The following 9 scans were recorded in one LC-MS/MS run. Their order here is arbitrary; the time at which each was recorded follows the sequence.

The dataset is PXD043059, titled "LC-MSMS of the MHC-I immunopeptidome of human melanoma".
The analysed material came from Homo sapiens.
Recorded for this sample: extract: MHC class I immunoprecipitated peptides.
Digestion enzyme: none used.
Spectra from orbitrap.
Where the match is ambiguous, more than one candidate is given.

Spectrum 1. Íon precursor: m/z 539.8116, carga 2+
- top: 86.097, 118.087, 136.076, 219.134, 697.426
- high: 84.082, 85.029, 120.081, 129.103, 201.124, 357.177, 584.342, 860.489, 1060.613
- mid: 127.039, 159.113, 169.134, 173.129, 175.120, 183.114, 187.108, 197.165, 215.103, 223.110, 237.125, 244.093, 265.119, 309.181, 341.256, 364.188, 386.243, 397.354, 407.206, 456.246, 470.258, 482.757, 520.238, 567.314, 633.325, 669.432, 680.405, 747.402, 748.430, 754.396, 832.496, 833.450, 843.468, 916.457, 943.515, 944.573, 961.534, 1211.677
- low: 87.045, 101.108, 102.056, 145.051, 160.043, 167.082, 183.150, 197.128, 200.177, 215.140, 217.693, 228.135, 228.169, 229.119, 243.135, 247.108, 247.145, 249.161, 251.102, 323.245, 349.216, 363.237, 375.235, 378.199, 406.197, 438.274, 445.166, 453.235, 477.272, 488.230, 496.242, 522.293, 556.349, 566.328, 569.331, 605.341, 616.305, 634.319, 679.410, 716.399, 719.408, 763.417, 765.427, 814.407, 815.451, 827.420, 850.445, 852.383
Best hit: KVLNELYTV - 0.99
Matched peaks: 136.08 is imm(Y), 219.13 is y2, 697.43 is b6, 118.09 is y1, 86.10 is imm(L/I), 860.49 is b7, 84.08 is imm(K-NH3), 584.34 is b5, 357.18 is LNE internal, 201.12 is y2-H2O, 265.12 is YT internal, 364.19 is y3-H2O, 961.53 is b8, 680.41 is b6-NH3, 237.13 is YT-CO internal, 669.43 is a6, 832.50 is a7, 833.45 is y7-H2O, 244.09 is NE internal, 567.31 is b5-NH3, 520.24 is NELY internal, 341.26 is b3, 843.47 is b7-NH3, 456.25 is VLNE internal, 679.41 is b6-H2O, 228.14 is LN internal, 477.27 is y4-H2O, 101.11 is a1, 215.14 is EL-CO internal, 247.11 is YT-H2O internal, 200.18 is a2, 102.06 is imm(E), 349.22 is b6²⁺, 406.20 is ELY internal, 243.14 is EL internal, 566.33 is b5-H2O, 438.27 is b4-NH3, 323.25 is b3-H2O, 228.17 is b2, 556.35 is a5
RT (min): 64.4

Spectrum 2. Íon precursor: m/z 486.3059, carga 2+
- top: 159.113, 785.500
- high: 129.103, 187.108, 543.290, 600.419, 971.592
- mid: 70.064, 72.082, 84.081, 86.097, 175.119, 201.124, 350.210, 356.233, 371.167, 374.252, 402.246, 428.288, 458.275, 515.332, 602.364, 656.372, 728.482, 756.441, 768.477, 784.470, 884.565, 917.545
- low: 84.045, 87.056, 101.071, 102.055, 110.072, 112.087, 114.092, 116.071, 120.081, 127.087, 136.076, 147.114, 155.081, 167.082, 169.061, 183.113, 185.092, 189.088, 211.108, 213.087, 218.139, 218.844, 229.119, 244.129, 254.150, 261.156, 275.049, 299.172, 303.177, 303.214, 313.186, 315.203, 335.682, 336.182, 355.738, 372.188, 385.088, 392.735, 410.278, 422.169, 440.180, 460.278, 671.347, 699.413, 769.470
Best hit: SVGQIIAKR - 0.99
Matched peaks: 785.50 is y7, 159.11 is a2, 187.11 is b2, 600.42 is y5, 175.12 is y1, 768.48 is y7-NH3, 72.08 is imm(V), 86.10 is imm(L/I), 374.25 is y3, 728.48 is y6, 884.57 is y8, 356.23 is y6-NH3²⁺, 84.08 is imm(K-NH3), 372.19 is b4, 84.05 is imm(Q-NH3), 299.17 is GQI internal, 244.13 is b3, 101.07 is imm(Q), 303.21 is y2, 112.09 is imm(R-NH3)
RT (min): 34.9

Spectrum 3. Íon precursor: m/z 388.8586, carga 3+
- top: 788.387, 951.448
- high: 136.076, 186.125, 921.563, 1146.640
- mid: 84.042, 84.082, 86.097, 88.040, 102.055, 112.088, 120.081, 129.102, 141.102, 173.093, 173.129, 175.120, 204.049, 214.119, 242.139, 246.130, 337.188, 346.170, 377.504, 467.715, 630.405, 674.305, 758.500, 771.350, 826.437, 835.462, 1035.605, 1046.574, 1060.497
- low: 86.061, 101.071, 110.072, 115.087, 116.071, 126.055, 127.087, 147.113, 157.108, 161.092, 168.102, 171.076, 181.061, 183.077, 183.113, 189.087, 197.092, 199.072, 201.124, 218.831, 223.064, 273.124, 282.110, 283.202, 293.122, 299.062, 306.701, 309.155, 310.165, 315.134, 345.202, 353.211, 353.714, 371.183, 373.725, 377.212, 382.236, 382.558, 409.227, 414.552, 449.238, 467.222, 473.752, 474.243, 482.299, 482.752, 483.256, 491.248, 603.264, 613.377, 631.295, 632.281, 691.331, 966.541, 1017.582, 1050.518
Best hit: NVYPAECRGR - 0.99
Matched peaks: 788.39 is y7, 951.45 is y8, 136.08 is imm(Y), 186.13 is a2, 771.35 is y7-NH3, 175.12 is y1, 102.06 is imm(E), 246.13 is y4²⁺, 467.72 is y8-NH3²⁺, 214.12 is b2, 346.17 is y6²⁺, 112.09 is imm(R-NH3), 603.26 is y5-NH3, 1050.52 is y9, 467.22 is b8²⁺, 691.33 is y6, 197.09 is b2-NH3, 491.25 is y4, 157.11 is y1-H2O
RT (min): 29.1

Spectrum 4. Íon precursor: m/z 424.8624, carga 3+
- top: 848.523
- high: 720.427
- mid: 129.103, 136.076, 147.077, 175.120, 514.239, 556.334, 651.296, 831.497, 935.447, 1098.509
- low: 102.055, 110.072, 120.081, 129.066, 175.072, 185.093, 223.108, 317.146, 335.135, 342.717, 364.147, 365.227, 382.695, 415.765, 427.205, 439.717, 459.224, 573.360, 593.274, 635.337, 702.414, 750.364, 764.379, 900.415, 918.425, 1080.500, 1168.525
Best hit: SSYGNLHSHDR - 0.99
Matched peaks: 935.45 is y8, 651.30 is y5, 1098.51 is y9, 514.24 is y4, 136.08 is imm(Y), 147.08 is a2, 175.12 is y1, 110.07 is imm(H), 175.07 is b2, 335.14 is YGN internal, 918.43 is y8-NH3, 1080.50 is y9-H2O, 593.27 is y10²⁺, 764.38 is y6, 1168.53 is y10-NH3, 427.21 is y3, 439.72 is y7²⁺, 459.22 is y8-H2O²⁺, 317.15 is y5-H2O²⁺, 382.70 is y6²⁺
RT (min): 16.9

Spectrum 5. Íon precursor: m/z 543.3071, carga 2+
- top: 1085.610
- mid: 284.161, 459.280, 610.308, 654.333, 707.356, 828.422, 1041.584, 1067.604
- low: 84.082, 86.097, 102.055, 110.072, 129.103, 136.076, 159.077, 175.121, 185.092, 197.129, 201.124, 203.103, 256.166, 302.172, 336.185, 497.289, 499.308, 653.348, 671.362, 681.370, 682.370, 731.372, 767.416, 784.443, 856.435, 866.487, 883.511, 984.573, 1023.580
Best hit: TTVLPDRQR - 0.99
Matched peaks: 1085.61 is prec, 654.33 is y5-NH3, 459.28 is y3, 284.16 is b3-H2O, 883.51 is y7, 767.42 is y6-NH3, 175.12 is y1, 671.36 is y5, 302.17 is b3, 86.10 is imm(L/I), 203.10 is b2, 185.09 is b2-H2O, 784.44 is y6, 336.19 is y5²⁺, 653.35 is y5-H2O, 866.49 is y7-NH3, 984.57 is y8
RT (min): 28.4

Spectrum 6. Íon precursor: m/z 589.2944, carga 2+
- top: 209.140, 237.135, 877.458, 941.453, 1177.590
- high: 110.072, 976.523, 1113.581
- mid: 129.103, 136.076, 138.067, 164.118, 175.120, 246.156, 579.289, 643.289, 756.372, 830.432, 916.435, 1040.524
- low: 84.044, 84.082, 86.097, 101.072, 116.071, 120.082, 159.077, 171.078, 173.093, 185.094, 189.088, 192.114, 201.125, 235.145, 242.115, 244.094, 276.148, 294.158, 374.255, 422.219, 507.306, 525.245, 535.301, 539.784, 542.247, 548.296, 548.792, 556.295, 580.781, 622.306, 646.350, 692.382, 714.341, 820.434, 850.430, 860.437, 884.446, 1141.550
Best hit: HVGQLTGM[Oxidation]YR - 0.99
Matched peaks: 1177.59 is prec, 877.46 is y8-CH4SO, 209.14 is a2, 941.45 is y8, 237.14 is b2, 110.07 is imm(H), 976.52 is y9-CH4SO, 1040.52 is y9, 175.12 is y1, 756.37 is y6, 579.29 is y5-CH4SO, 136.08 is imm(Y), 643.29 is y5, 422.22 is b4, 86.10 is imm(L/I), 276.15 is b3-H2O, 542.25 is y4, 820.43 is y7-CH4SO, 884.45 is y7, 294.16 is b3, 580.78 is prec-NH3²⁺, 84.04 is imm(Q-NH3), 101.07 is imm(Q), 507.31 is a5, 535.30 is b5, 159.08 is TG internal
RT (min): 31.5

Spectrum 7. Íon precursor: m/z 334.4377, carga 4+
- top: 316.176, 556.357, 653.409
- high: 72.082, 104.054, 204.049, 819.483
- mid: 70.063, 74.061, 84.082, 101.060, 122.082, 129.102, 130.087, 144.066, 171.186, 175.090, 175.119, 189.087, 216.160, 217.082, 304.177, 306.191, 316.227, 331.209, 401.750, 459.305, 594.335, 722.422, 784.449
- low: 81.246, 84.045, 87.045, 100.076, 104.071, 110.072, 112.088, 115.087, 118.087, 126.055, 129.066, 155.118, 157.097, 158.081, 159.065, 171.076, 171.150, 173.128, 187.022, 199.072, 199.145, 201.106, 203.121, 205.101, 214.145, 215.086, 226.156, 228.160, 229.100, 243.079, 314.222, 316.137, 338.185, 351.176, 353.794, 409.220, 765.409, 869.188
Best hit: VVMADPKGKAYR - 0.99
Matched peaks: 819.48 is y7, 104.05 is imm(M), 72.08 is imm(V), 594.34 is y5, 722.42 is y6, 175.12 is y1, 84.08 is imm(K-NH3), 70.06 is imm(P), 171.15 is a2, 409.22 is y3, 199.15 is b2, 338.19 is y2, 112.09 is imm(R-NH3)
RT (min): 28.2

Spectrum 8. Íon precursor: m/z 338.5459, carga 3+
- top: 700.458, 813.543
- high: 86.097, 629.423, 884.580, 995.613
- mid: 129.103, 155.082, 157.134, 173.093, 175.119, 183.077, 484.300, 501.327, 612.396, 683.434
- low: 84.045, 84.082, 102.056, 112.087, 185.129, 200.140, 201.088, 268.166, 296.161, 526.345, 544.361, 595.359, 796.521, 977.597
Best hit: EAIAKGIRR - 0.99
Matched peaks: 700.46 is y6, 813.54 is y7, 86.10 is imm(L/I), 629.42 is y5, 884.58 is y8, 501.33 is y4, 683.43 is y6-NH3, 175.12 is y1, 612.40 is y5-NH3, 484.30 is y4-NH3, 157.13 is AI-CO internal, 183.08 is b2-H2O, 173.09 is a2, 84.05 is imm(E-H2O), 796.52 is y7-NH3, 102.06 is a1, 296.16 is b3-H2O, 112.09 is imm(R-NH3), 200.14 is AK internal, 201.09 is b2, 185.13 is AI internal, 84.08 is imm(K-NH3)
RT (min): 20.7

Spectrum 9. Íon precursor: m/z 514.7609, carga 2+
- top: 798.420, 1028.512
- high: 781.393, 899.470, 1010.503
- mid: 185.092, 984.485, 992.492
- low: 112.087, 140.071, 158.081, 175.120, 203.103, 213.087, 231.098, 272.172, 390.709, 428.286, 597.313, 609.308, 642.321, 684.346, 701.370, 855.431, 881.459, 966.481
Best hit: ETPSGERPR - 0.99
Matched peaks: 1028.51 is prec, 798.42 is y7, 899.47 is y8, 781.39 is y7-NH3, 203.10 is a2, 213.09 is b2-H2O, 272.17 is y2, 684.35 is y6-NH3, 231.10 is b2, 597.31 is y5-NH3, 701.37 is y6, 175.12 is y1, 112.09 is imm(R-NH3), 881.46 is y8-H2O, 390.71 is y7-H2O²⁺
RT (min): 14.7